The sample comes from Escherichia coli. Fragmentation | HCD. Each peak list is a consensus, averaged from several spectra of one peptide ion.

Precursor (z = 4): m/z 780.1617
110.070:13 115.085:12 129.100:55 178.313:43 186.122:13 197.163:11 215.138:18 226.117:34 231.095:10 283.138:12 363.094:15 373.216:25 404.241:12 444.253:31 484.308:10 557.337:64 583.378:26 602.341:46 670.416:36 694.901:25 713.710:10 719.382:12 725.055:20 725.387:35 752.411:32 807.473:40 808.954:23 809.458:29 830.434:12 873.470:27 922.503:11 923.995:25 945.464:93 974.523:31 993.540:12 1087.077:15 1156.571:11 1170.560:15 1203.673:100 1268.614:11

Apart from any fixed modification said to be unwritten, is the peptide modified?
No, none to report.

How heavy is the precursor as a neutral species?
It is 3116.618 Da, since (m/z − 1.00728) × 4 gives that value.

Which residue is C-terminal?
R (arginine).

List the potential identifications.
KILEVSGCDPQTTELDGKPLADHLLAPTR
Confidence: very high, 99%
Close rivals: nothing close

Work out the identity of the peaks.
110.070: imm(H), 186.122: GK internal, 226.117: PQ internal, 231.095: TE internal, 363.094: SGCD internal, 373.216: y3, 404.241: y7 2+, 444.253: y4, 484.308: b4, 557.337: y5, 583.378: b5, 602.341: y11 2+, 670.416: b6, 694.901: y13 2+, 725.055: y20 3+, 725.387: y20 3+ M+1, 752.411: y14 2+, 807.473: y7, 808.954: y15 2+, 809.458: y15 2+ M+1, 830.434: b8, 873.470: y16 2+, 922.503: y8, 923.995: y17 2+, 945.464: b9, 974.523: y18 2+, 993.540: y9, 1087.077: y20 2+, 1203.673: y11

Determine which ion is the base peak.
m/z 1203.673 is labelled y11, which refers to the last 11 residues (PLADHLLAPTR), charge 1+.

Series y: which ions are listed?
y3, y4, y5, y7, y8, y9, y11, y13, y14, y15, y16, y17, y18 and y20.

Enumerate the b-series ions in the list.
b4, b5, b6, b8 and b9.